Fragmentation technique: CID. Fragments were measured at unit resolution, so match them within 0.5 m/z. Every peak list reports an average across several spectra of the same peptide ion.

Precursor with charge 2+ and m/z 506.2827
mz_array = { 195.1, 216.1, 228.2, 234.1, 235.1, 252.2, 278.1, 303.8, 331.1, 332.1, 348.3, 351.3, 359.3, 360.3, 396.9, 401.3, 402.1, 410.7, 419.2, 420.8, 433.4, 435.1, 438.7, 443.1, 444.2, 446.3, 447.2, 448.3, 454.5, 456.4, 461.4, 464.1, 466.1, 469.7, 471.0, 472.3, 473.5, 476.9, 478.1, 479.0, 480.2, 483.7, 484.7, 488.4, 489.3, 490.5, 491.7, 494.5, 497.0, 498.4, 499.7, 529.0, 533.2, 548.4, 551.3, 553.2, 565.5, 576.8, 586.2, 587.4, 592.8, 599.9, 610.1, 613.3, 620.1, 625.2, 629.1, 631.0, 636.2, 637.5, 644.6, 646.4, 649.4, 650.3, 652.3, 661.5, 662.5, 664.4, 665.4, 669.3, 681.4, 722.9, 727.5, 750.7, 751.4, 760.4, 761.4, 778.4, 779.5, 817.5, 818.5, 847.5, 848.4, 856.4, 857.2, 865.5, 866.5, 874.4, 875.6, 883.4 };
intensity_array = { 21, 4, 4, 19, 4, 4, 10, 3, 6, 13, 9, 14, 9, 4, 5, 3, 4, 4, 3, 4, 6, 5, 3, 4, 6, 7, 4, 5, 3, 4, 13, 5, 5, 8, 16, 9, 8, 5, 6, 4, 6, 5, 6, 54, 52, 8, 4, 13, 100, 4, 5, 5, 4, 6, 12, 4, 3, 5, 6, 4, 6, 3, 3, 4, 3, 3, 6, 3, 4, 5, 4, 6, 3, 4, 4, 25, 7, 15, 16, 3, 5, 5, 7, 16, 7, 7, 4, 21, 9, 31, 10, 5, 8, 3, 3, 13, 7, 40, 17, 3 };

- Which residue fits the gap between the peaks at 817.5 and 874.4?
  The two peaks differ by 56.9; this matches glycine (G), residue mass 57.0.

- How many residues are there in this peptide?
  The peptide is 10 residues long.

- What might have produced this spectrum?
  1) HGGVSLLNSK | 98%

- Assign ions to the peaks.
  195.1 = b2 | 234.1 = y2 or b3-H2O | 252.2 = b3 | 348.3 = y3 | 351.3 = b4 | 461.4 = y4 | 497.0 = prec-H2O 2+ | 551.3 = b6 | 646.4 = b7-H2O | 661.5 = y6 | 662.5 = y6 isotope | 664.4 = b7 | 778.4 = b8 | 779.5 = b8 isotope | 817.5 = y8 | 818.5 = y8 isotope | 847.5 = b9-H2O | 848.4 = b9-NH3 | 865.5 = b9 | 866.5 = b9 isotope | 874.4 = y9 | 875.6 = y9 isotope